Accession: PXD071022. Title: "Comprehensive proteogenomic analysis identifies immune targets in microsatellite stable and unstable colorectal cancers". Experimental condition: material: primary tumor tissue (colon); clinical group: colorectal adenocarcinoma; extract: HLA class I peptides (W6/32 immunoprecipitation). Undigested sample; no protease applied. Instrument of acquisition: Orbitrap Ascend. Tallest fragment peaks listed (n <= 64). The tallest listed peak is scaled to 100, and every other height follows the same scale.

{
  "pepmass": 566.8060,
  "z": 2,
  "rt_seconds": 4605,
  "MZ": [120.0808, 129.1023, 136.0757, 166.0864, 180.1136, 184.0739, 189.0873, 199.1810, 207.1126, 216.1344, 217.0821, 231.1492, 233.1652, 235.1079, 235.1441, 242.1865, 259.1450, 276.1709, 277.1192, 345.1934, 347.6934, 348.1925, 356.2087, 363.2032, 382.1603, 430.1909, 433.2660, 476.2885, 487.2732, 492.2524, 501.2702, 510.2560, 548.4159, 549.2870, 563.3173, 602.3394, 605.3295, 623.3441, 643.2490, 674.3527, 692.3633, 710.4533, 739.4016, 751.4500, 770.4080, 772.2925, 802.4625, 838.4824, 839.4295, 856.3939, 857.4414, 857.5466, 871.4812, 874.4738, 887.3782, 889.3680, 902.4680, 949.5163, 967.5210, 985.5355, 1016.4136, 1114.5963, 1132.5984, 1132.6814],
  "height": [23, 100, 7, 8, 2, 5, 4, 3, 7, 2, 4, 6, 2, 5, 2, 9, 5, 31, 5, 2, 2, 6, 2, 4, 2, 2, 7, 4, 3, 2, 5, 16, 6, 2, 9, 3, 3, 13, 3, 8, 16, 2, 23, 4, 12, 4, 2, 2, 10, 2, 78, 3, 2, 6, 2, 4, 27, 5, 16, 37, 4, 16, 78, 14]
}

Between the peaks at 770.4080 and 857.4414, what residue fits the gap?
The difference is 87.0334, which corresponds to serine (S), residue mass 87.0320.

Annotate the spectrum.
y1+ +F 166.09
y3+ +SE 382.16
y4+ +K 510.26
y6+ +FL 770.41
y7+ +S 857.44
y8+ +K 985.54
b2+ +FK 276.17
b3+ +S 363.20
b6+ +FLK 751.45
b7+ +S 838.48
b8+ +E 967.52
y2-H2O+ 277.12
y5-H2O+ 605.33
y7-H2O+ 839.43
b2-NH3+ 259.15
b3-H2O+ 345.19
b8-H2O+ 949.52
p+ 1132.60
internal SFL 348.19
internal KSFL 476.29
immonium F 120.08

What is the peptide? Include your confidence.
- FKSFLKSEF [secure]

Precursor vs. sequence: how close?
The calculated m/z equals 566.8055; accordingly, the error equals +0.9 ppm.

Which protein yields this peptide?
Regulator of G-protein signaling 5 (RGS5, O15539), residues 78 to 86.

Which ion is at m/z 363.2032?
That peak, m/z 363.2032, is b3+: the first 3 residues (FKS), charge 1+.